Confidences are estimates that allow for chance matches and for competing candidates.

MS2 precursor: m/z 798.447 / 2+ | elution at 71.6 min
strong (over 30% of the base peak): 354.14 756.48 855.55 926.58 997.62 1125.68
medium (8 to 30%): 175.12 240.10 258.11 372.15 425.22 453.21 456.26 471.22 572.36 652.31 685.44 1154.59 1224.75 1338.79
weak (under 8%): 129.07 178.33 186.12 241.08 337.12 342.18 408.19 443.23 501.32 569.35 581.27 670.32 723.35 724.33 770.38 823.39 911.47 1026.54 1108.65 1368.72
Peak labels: 175.12 y1, 501.32 y4, 572.36 y5, 685.44 y6, 756.48 y7, 855.55 y8, 926.58 y9, 997.62 y10, 1125.68 y11, 1224.75 y12, 1338.79 y13, 258.11 b2, 372.15 b3, 471.22 b4, 670.32 b6, 1108.65 y11-NH3, 240.10 b2-H2O, 241.08 b2-NH3, 354.14 b3-H2O, 453.21 b4-H2O, 581.27 b5-H2O, 652.31 b6-H2O, 723.35 b7-H2O, 724.33 b7-NH3, 823.39 b8-NH3, 443.23 a4, 342.18 internal QNV
Top candidate: EQNVQAAVAIANIVR (prob. 0.99)
Mods: none
Calculated mass: 1594.8791 Da
Matched intensity: 86%
Bonds covered: 11 of 14
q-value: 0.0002
Measured neutral mass: 1594.879 Da

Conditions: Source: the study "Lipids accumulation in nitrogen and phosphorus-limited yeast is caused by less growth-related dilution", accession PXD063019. Species in the dataset: Yarrowia lipolytica and Rhodotorula toruloides. Recorded for this sample: strain: IFO0880; material: cells; method: label-free data-dependent acquisition, Orbitrap Fusion Lumos. The digesting enzyme was trypsin. The method of fragmentation was HCD.